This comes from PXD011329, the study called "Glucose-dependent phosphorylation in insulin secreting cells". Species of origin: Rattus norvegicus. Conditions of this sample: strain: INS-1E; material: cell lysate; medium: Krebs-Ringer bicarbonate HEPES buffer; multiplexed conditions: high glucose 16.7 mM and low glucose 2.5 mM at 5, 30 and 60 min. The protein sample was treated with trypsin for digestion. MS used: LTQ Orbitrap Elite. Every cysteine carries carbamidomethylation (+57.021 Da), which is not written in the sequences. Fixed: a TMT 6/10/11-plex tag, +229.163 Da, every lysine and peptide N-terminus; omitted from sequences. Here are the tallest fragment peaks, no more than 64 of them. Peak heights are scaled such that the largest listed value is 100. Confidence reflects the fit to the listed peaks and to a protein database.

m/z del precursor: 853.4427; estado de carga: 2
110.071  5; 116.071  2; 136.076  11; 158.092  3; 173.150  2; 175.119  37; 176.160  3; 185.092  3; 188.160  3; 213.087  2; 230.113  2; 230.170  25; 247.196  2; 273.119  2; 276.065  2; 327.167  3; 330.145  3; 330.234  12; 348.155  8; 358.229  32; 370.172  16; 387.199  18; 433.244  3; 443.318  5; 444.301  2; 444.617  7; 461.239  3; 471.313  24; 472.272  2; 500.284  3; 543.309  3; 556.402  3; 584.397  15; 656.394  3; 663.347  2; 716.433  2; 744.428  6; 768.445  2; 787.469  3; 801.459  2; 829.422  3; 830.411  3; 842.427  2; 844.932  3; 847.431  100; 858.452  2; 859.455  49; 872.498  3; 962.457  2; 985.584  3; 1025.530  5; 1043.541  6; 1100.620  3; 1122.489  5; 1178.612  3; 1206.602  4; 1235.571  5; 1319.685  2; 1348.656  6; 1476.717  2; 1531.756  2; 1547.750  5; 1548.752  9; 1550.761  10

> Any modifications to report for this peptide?
No.

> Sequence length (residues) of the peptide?
Peptide length = 12 residues.

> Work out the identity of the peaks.
136.076 imm. Y; 158.092 y1-NH3; 175.119 y1; 185.092 internal PS; 213.087 internal DP; 230.170 intact tag; 273.119 y2-NH3; 276.065 internal CD; 330.145 internal PSY-H2O; 330.234 a1; 348.155 internal PSY; 358.229 b1; 370.172 y3-NH3; 387.199 y3; 443.318 a2; 461.239 internal PSYI; 471.313 b2; 500.284 y4; 556.402 a3; 584.397 b3; 663.347 y5; 716.433 a4; 744.428 b4; 829.422 y7-H2O; 830.411 y7-NH3; 842.427 b5-NH3; 844.932 precursor-NH3++; 847.431 y7; 859.455 b5; 962.457 y8; 1025.530 b7-H2O; 1043.541 b7; 1122.489 y9; 1178.612 a8; 1206.602 b8; 1235.571 y10; 1319.685 b9; 1348.656 y11; 1531.756 b11

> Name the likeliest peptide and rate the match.
* QLICDPSYIPDR: 99%

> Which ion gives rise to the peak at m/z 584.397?
Identity of m/z 584.397: b3 - the first 3 residues (QLI), charge 1+.

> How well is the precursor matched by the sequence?
Theory gives m/z 853.4427; the error is then 0.0 ppm.